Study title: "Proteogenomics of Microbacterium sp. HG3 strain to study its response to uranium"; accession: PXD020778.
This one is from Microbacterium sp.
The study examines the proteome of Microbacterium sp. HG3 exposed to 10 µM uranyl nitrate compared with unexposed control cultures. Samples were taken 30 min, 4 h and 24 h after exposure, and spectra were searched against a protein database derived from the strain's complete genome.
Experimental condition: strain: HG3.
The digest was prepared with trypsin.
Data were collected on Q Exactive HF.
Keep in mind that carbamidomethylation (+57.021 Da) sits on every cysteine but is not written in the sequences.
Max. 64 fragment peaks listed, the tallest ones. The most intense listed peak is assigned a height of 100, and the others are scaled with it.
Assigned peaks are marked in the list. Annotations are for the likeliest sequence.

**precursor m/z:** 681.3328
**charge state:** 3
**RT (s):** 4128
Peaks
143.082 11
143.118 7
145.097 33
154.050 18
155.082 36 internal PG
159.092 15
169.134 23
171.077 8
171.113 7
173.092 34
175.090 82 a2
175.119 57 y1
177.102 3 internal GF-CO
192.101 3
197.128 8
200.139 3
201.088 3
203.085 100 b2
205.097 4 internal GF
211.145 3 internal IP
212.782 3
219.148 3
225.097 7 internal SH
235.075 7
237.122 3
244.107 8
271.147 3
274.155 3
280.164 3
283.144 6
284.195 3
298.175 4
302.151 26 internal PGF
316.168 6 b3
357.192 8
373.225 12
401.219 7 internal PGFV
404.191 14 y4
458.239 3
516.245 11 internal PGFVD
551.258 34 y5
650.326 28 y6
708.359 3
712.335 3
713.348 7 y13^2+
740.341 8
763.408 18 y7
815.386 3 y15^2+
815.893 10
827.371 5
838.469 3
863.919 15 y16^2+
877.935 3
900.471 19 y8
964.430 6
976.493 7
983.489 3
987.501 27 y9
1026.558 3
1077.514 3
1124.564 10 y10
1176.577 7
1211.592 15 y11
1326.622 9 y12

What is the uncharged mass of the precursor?
Using (m/z − 1.00728) × 3, the mass is 2040.977 Da.

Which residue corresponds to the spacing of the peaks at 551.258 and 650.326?
Gap: 99.068 | Match: valine (V) | Residue mass: 99.068

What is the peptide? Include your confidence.
1) AMIPGFVDSHSHLVFGGDR	99%

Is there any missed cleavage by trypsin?
Zero missed sites.